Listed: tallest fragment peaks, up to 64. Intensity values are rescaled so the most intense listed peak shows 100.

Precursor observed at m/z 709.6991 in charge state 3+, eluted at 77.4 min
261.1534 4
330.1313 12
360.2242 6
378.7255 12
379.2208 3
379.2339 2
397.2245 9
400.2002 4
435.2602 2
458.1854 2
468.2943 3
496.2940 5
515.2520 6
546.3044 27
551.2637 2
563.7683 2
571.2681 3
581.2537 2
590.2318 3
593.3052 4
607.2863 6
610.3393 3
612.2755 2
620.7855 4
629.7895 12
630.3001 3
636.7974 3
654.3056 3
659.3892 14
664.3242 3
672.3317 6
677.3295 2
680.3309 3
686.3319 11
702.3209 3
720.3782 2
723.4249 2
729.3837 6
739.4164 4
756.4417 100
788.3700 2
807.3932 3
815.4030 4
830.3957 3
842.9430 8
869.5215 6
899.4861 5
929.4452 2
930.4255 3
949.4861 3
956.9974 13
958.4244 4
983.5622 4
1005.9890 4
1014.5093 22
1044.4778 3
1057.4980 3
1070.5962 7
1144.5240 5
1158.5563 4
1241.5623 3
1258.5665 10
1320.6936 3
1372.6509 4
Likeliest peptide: VDDLNLHSYSNLPIWVNK
Conf.: 99%
Molecular formula: C97H147N25O29
Monoisotopic mass: 2126.0797 Da
Matched intensity: 77%
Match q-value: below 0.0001
From protein: Cytoplasmic dynein 1 heavy chain 1 (DYNC1H1, Q14204)
Protein's organism: Homo sapiens
Observed mass: 2126.075 Da
Cleavage: one end was not made by the enzyme
Residues the ladder does not order: N5-L6, S8-Y9, N17-K18
Interpreted peaks:
mz,ion
261.1534,y2
360.2242,y3
546.3044,y4
659.3892,y5
756.4417,y6
378.7255,y6^2+
869.5215,y7
435.2602,y7^2+
983.5622,y8
1070.5962,y9
1320.6936,y11
729.3837,y12^2+
842.9430,y14^2+
899.4861,y15^2+
956.9974,y16^2+
1014.5093,y17^2+
330.1313,b3
807.3932,b7
1057.4980,b9
1144.5240,b10
1258.5665,b11
629.7895,b11^2+
686.3319,b12^2+
739.4164,y6-NH3
720.3782,y12-H2O^2+
1005.9890,y17-NH3^2+
563.7683,b10-H2O^2+
1241.5623,b11-NH3
620.7855,b11-H2O^2+
677.3295,b12-H2O^2+
397.2245,PIW internal
400.2002,WVN internal
458.1854,DDLN internal
496.2940,PIWV internal

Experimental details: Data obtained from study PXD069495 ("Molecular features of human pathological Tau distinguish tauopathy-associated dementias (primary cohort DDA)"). Organism of origin: Homo sapiens. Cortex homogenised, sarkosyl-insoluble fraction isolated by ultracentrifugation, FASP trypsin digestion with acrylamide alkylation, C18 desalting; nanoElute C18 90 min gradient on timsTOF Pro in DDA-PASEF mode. Sample details: material: cerebral cortex; clinical group: chronic traumatic encephalopathy; extract: sarkosyl-insoluble fraction. Peptides were generated by digestion with trypsin. Run on timsTOF Pro.